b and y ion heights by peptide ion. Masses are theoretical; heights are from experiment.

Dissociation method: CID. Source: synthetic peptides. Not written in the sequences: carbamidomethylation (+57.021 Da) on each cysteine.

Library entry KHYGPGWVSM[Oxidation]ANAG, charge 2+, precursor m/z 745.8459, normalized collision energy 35
261.119:2.06 = y(3)
266.161:6.19 = b(2)
332.156:2.06 = y(4)
429.224:11.34 = b(3)
479.192:2.06 = y(5)
486.246:6.19 = b(4)
566.224:12.37 = y(6)
580.271:3.09 = b(10)^2
583.299:5.15 = b(5)
615.790:17.53 = b(11)^2
640.320:9.28 = b(6)
665.292:12.37 = y(7)
672.811:61.87 = b(12)^2
681.798:5.15 = y(13)^2
708.330:100.00 = b(13)^2
826.399:22.68 = b(7)
851.372:2.06 = y(8)
908.393:2.06 = y(9)
925.468:36.08 = b(8)
1005.446:10.31 = y(10)
1012.500:7.21 = b(9)
1062.467:22.68 = y(11)
1159.535:8.25 = b(10)
1225.531:16.49 = y(12)
1230.572:8.25 = b(11)
1362.590:3.09 = y(13)

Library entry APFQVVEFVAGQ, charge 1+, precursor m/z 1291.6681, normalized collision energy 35
543.293:4.00 = b(5)
642.361:9.00 = b(6)
749.383:1.00 = y(7)
771.404:13.00 = b(7)
848.451:3.00 = y(8)
918.472:35.01 = b(8)
976.510:1.00 = y(9)
1017.540:100.00 = b(9)
1088.578:68.99 = b(10)
1145.599:47.00 = b(11)

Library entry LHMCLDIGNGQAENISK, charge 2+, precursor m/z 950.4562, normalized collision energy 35
382.191:20.00 = b(3)
461.272:14.55 = y(4)
470.723:3.64 = b(8)^2
542.221:10.91 = b(4)
556.255:5.45 = b(10)^2
565.794:3.64 = y(11)^2
590.314:10.91 = y(5)
620.284:3.64 = b(11)^2
655.305:16.37 = b(5)
655.803:7.28 = b(12)^2
661.352:20.00 = y(6)
679.849:3.64 = y(13)^2
720.324:7.28 = b(13)^2
770.332:65.48 = b(6)
777.345:5.45 = b(14)^2
789.410:5.45 = y(7)
825.385:14.55 = y(15)^2
833.887:7.28 = b(15)^2
846.432:25.46 = y(8)
877.403:18.18 = b(16)^2
883.416:81.84 = b(7)
893.914:45.46 = y(16)^2
940.438:41.82 = b(8)
960.474:14.55 = y(9)
1017.496:100.00 = y(10)
1054.481:16.37 = b(9)
1111.502:3.64 = b(10)
1130.580:60.01 = y(11)
1239.561:16.37 = b(11)
1245.607:47.27 = y(12)
1310.598:10.91 = b(12)
1358.691:12.73 = y(13)
1439.641:23.63 = b(13)
1518.722:23.63 = y(14)
1553.683:5.45 = b(14)
1649.762:52.73 = y(15)
1666.768:20.00 = b(15)
1753.800:1.82 = b(16)

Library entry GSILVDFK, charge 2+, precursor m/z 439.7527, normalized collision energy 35
145.061:4.00 = b(2)
147.113:2.00 = y(1)
258.145:22.00 = b(3)
294.181:25.00 = y(2)
367.726:75.00 = y(6)^2
371.229:46.00 = b(4)
409.208:34.01 = y(3)
411.242:7.00 = y(7)^2
470.297:18.99 = b(5)
508.277:93.02 = y(4)
585.324:10.00 = b(6)
621.361:100.00 = y(5)
732.393:3.00 = b(7)
734.445:20.00 = y(6)

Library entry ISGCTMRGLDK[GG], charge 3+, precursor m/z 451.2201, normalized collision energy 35
201.123:12.00 = b(2)
261.156:12.00 = y(1)
351.698:1.00 = y(5)^2
376.183:6.00 = y(2)
403.686:1.00 = b(7)^2
417.219:7.00 = y(6)^2
418.175:3.00 = b(4)
432.197:66.99 = b(8)^2
467.742:3.00 = y(7)^2
488.739:2.00 = b(9)^2
489.267:2.00 = y(3)
519.223:12.00 = b(5)
546.288:21.00 = y(4)
547.758:11.00 = y(8)^2
576.268:52.98 = y(9)^2
619.784:100.00 = y(10)^2
702.389:1.00 = y(5)
863.386:1.00 = b(8)
934.477:1.00 = y(7)

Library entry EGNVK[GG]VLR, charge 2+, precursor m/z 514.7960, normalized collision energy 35
175.119:48.00 = y(1)
187.071:2.00 = b(2)
288.203:62.01 = y(2)
301.114:17.00 = b(3)
315.208:3.00 = y(4)^2
364.742:15.00 = y(5)^2
371.198:10.00 = b(6)^2
387.271:98.00 = y(3)
400.183:13.00 = b(4)
421.764:39.99 = y(6)^2
427.740:5.00 = b(7)^2
450.275:20.00 = y(7)^2
629.409:100.00 = y(4)
642.321:16.00 = b(5)
728.478:18.99 = y(5)
741.389:8.00 = b(6)
842.521:3.00 = y(6)
854.473:27.00 = b(7)
899.542:1.00 = y(7)

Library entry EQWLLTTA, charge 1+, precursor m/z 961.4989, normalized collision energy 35
444.188:6.67 = b(3)
518.318:5.00 = y(5)
557.272:21.67 = b(4)
670.356:75.00 = b(5)
704.398:15.00 = y(6)
771.404:96.68 = b(6)
872.451:100.00 = b(7)

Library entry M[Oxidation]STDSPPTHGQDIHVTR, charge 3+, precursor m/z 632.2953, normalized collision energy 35
235.075:7.00 = b(2)
256.651:2.00 = y(4)^2
276.167:1.00 = y(2)
313.193:4.00 = y(5)^2
336.122:1.00 = b(3)
375.235:2.00 = y(3)
451.149:5.00 = b(4)
463.246:3.00 = y(8)^2
512.294:3.00 = y(4)
531.776:5.00 = y(9)^2
538.181:11.00 = b(5)
578.240:3.00 = b(11)^2
582.299:2.00 = y(10)^2
625.378:4.00 = y(5)
679.352:100.00 = y(12)^2
722.868:50.00 = y(13)^2
732.287:1.00 = b(7)
740.405:2.00 = y(6)
780.382:34.01 = y(14)^2
830.906:37.99 = y(15)^2
874.422:11.00 = y(16)^2
925.485:3.00 = y(8)